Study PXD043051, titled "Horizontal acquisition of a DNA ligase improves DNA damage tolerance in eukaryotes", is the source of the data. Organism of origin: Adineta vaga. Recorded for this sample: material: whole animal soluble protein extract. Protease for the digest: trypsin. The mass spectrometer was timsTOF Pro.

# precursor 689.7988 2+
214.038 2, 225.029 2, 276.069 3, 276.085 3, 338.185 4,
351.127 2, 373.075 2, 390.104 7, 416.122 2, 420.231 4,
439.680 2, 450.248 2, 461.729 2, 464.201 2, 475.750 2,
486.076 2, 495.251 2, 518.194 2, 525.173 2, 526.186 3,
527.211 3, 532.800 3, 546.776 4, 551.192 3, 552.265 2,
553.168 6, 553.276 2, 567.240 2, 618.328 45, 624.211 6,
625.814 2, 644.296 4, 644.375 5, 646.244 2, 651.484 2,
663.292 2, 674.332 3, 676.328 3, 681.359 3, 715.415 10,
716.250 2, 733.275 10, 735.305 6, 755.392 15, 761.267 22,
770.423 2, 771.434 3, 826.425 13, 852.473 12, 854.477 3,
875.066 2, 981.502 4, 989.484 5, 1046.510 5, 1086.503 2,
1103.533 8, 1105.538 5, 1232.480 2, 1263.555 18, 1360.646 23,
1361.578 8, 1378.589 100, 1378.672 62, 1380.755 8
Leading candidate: DC[+57.0215]GGYAHPTC[+57.0215]LK (0.99)
Monoisotopic mass: 1377.5806 Da
Cleavages seen: 9 of 11
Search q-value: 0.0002
Precursor neutral mass: 1377.583 Da
Order taken from the database: P8-T9, C10-L11
Fragment annotation:
214.038 2 "?", 225.029 2 "?", 276.069 3 "b2", 276.085 3 "?", 338.185 4 "?",
351.127 2 "?", 373.075 2 "?", 390.104 7 "b4", 416.122 2 "?", 420.231 4 "y3",
439.680 2 "?", 450.248 2 "?", 461.729 2 "?", 464.201 2 "?", 475.750 2 "?",
486.076 2 "?", 495.251 2 "y8++", 518.194 2 "?", 525.173 2 "a5", 526.186 3 "?",
527.211 3 "?", 532.800 3 "?", 546.776 4 "?", 551.192 3 "b10-H2O++", 552.265 2 "y10++",
553.168 6 "b5", 553.276 2 "?", 567.240 2 "?", 618.328 45 "y5", 624.211 6 "b6",
625.814 2 "?", 644.296 4 "?", 644.375 5 "?", 646.244 2 "?", 651.484 2 "?",
663.292 2 "?", 674.332 3 "?", 676.328 3 "?", 681.359 3 "?", 715.415 10 "?",
716.250 2 "?", 733.275 10 "a7", 735.305 6 "?", 755.392 15 "y6", 761.267 22 "b7",
770.423 2 "?", 771.434 3 "?", 826.425 13 "y7", 852.473 12 "?", 854.477 3 "?",
875.066 2 "?", 981.502 4 "?", 989.484 5 "y8", 1046.510 5 "y9", 1086.503 2 "y10-NH3",
1103.533 8 "y10", 1105.538 5 "?", 1232.480 2 "b11", 1263.555 18 "y11", 1360.646 23 "?",
1361.578 8 "?", 1378.589 100 "precursor", 1378.672 62 "?", 1380.755 8 "?"